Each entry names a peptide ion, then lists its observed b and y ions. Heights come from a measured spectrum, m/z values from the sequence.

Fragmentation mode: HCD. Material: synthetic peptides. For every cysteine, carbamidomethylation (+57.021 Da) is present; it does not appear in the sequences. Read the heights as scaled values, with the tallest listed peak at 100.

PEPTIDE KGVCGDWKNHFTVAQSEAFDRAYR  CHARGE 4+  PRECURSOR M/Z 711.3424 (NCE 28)
175.12 25 y1
283.16 25 y4++
449.73 25 y7++
591.78 38 b10++
599.96 38 y15+++
617.27 38 b6
637.97 25 y16+++
657.32 25 y11++
665.31 38 b11++
706.85 88 y12++
742.70 50 y18+++
757.37 100 y13++
800.05 25 y20+++
830.91 62 y14++
853.39 25 y21+++
886.42 12 y22+++
899.44 38 y15++
905.42 38 y23+++
956.46 12 y16++

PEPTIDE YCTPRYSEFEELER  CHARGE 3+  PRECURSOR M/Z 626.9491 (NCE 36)
175.12 75 y1
304.16 12 y2
324.10 20 b2
417.25 27 y3
546.29 41 y4
675.33 30 y5
727.85 85 y11++
778.37 90 y12++
822.40 26 y6
858.39 100 y13++
951.44 9 y7
1038.47 16 y8
1057.44 12 b8
1201.54 16 y9

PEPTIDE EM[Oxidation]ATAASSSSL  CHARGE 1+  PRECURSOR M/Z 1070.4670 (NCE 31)
132.10 3 y1
219.13 14 y2
277.09 83 b2
306.17 17 y3
348.12 89 b3
393.20 14 y4
449.17 51 b4
480.23 26 y5
520.21 80 b5
551.27 26 y6
591.24 100 b6
622.30 26 y7
678.28 37 b7
723.35 14 y8
765.31 14 b8
794.39 6 y9
852.34 6 b9

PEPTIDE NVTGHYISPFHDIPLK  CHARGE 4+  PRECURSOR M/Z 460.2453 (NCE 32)
147.11 83 y1
179.13 2 y3++
214.12 23 b2
260.20 15 y2
315.17 3 b3
322.85 4 y8+++
351.86 1 y9+++
357.25 84 y3
361.71 47 y6++
435.25 14 y7++
443.91 2 y11+++
470.33 35 y4
483.77 78 y8++
489.60 65 y12+++
508.61 49 y13+++
527.29 80 y9++
542.29 100 y14+++
575.31 8 y15+++
583.83 18 y10++
585.36 40 y5
627.31 2 b11++
665.36 30 y11++
684.82 10 b12++
722.42 45 y6
733.89 4 y12++
741.36 1 b13++
762.40 2 y13++
869.49 13 y7
872.43 2 b8
966.54 18 y8
1053.57 14 y9
1166.66 3 y10

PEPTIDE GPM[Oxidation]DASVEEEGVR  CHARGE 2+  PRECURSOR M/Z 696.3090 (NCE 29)
155.08 15 b2
175.12 10 y1
274.19 2 y2
302.12 11 b3
331.21 17 y3
417.14 29 b4
460.25 15 y4
488.18 26 b5
575.21 7 b6
589.29 21 y5
619.27 4 y11++
667.80 36 y12++
674.28 3 b7
718.34 51 y6
803.32 1 b8
817.41 38 y7
904.44 100 y8
975.47 37 y9
1090.50 50 y10
1237.54 17 y11

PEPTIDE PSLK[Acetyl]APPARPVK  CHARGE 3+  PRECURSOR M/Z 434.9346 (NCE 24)
147.11 13 y1
185.09 7 b2
234.64 5 b4++
270.16 3 b5++
298.18 2 b3
318.69 6 b6++
334.22 6 y6++
343.23 2 y3
382.74 55 y7++
418.26 6 y8++
468.28 23 b4
480.78 5 b9++
499.34 3 y4
503.31 11 y9++
529.31 3 b10++
539.32 100 b5
559.86 12 y10++
570.37 14 y5
578.85 38 b11++
603.37 20 y11++
636.37 4 b6
667.42 77 y6
764.48 27 y7
835.51 7 y8